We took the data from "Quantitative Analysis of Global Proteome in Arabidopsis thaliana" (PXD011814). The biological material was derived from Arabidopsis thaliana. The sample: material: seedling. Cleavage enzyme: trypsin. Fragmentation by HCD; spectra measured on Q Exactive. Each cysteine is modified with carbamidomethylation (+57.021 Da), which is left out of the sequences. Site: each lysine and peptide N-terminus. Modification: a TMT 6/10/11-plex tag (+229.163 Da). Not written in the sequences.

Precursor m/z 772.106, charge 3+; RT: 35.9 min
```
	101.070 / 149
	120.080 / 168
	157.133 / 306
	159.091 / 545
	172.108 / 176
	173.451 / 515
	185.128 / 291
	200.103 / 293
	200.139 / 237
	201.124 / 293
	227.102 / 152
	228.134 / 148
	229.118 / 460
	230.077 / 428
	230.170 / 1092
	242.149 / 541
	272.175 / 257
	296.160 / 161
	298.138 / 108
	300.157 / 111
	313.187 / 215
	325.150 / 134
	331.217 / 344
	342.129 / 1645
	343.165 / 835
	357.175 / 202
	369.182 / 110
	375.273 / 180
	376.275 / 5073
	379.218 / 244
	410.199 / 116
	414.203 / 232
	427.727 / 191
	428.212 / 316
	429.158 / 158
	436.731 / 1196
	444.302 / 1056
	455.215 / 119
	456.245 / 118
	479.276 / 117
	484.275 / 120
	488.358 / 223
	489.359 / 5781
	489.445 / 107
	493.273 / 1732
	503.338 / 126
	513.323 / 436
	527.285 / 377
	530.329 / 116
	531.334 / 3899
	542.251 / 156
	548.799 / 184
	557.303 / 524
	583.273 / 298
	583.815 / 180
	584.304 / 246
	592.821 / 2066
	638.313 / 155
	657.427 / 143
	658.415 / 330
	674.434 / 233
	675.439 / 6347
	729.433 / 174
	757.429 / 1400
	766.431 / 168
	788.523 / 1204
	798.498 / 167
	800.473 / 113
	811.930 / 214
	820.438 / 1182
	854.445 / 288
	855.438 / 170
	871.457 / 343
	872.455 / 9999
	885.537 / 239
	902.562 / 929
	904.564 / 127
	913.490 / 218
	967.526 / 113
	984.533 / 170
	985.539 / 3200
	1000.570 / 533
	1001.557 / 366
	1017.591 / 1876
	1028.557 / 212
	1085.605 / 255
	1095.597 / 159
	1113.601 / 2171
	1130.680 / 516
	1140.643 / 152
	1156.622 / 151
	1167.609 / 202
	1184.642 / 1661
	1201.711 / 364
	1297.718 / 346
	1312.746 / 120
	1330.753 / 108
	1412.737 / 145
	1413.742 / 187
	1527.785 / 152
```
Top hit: TISPEDLQAIDNLWIK
Posterior probability: 99%
Mods: only the fixed ones; Chemical formula: C100[13C]8H174N22[15N]2O31; Calculated mass: 2313.2986 Da; Matched intensity: 80%; Species: Arabidopsis thaliana
Fragment matches:
101.070,Imm-Q
157.133,internal-AI-CO
159.091,Imm-W
172.108,internal-QA-CO
185.128,internal-AI
200.103,internal-QA
200.139,internal-NL-CO
201.124,internal-IS
227.102,internal-PE
228.134,internal-NL
229.118,internal-DL
230.077,internal-DN
230.170,whole tag
242.149,internal-LQ
300.157,internal-AID
313.187,internal-LQA
331.217,b_1
342.129,internal-PED
357.175,internal-DLQ
376.275,y_1
428.212,internal-DLQA
429.158,internal-SPED
444.302,b_2
455.215,internal-PEDL
456.245,internal-IDNL
489.359,y_2
503.338,a_3
513.323,b_3-H2O
531.334,b_3
583.273,internal-PEDLQ
657.427,y_3-H2O
658.415,y_3-NH3
675.439,y_3
729.433,a_5
757.429,b_5
766.431,precursor-NH3^3
788.523,y_4
854.445,b_6-H2O
872.455,b_6
885.537,y_5-NH3
902.562,y_5
967.526,b_7-H2O
985.539,b_7
1000.570,y_6-NH3
1017.591,y_6
1085.605,a_8
1095.597,b_8-H2O
1113.601,b_8
1130.680,y_7
1167.609,b_9-NH3
1184.642,b_9
1201.711,y_8
1297.718,b_10
1312.746,y_9-NH3
1412.737,b_11
1413.742,b_11 M+1